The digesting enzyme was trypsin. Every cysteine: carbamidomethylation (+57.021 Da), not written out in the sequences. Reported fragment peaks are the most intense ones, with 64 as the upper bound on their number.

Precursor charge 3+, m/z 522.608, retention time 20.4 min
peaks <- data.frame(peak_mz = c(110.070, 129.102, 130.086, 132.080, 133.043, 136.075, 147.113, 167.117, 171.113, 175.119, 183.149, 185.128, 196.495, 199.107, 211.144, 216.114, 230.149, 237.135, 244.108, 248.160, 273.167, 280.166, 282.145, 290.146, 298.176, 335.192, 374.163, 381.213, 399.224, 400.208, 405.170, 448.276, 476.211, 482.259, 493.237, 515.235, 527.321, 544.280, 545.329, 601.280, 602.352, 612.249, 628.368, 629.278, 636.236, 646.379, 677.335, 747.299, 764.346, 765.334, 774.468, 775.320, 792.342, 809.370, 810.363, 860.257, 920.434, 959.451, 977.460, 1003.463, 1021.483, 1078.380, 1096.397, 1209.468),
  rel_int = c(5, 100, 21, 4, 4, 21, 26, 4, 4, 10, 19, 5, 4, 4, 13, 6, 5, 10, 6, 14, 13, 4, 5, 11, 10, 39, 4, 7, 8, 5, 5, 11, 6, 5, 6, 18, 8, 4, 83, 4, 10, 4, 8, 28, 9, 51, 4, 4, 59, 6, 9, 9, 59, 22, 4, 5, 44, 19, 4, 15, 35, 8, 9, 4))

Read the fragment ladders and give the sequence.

The precursor's neutral mass is 1564.802 Da, given m/z 522.608 and charge 3+.

Beginning at water plus a proton (19.018), read the y ions from the C-terminus:
y1 147.113: +128.095 = K
y2 248.160: +101.047 = T
y3 335.192: +87.032 = S
y4 448.276: +113.084 = L/I
y5 545.329: +97.053 = P
y6 646.379: +101.050 = T
y7 774.468: +128.089 = K
Step from the final y ion to the whole peptide (MH+): 791.34 = residues not identified by this step

b series, read from the N-terminus, beginning at a proton (1.007):
b2 244.108: +243.101 = a mass that would fit D + Q, or E + N, or G + W
b3 400.208: +156.100 = R
b4 515.235: +115.027 = D
b5 629.278: +114.043 = N
b6 792.342: +163.064 = Y
b7 920.434: +128.092 = K
b8 1021.483: +101.049 = T

Result: <gap 243.101>RDNYKTPLSTK, incomplete where a mass is shown. Mass does not tell L from I, so L stands for either.

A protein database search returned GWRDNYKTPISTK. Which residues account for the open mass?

GW accounts for the 243.101 gap (calc. 243.101).
The whole peptide comes to 1564.800 Da, against 1564.802 measured.

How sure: 99%
Assignments:
mz,ion
129.102,y1-H2O+
545.329,y5+
764.346,a6+
792.342,b6+
646.379,y6+
920.434,b7+
335.192,y3+
1021.483,b8+
629.278,b5+
147.113,y1+
136.075,imm. Y
130.086,y1-NH3+
183.149,int. PI-CO
515.235,b4+
248.160,y2+
273.167,y5++
211.144,int. PI
448.276,y4+
298.176,int. PIS
774.468,y7+
775.320,b6-NH3+
527.321,y5-H2O+
628.368,y6-H2O+
399.224,int. TPIS
216.114,a2+
244.108,b2+
400.208,b3+
230.149,y2-H2O+
199.107,int. TP
601.280,a5+
280.166,int. PIS-H2O
612.249,b5-NH3+
171.113,int. TP-CO
Probably co-isolated: VHTECCHGDLLECADDR [z=4] - y1+ 175.119, b2+ 237.135, y2+ 290.146, y3+ 405.170, y4+ 476.211, y5+ 636.236, b9+ 1096.397, b10+ 1209.468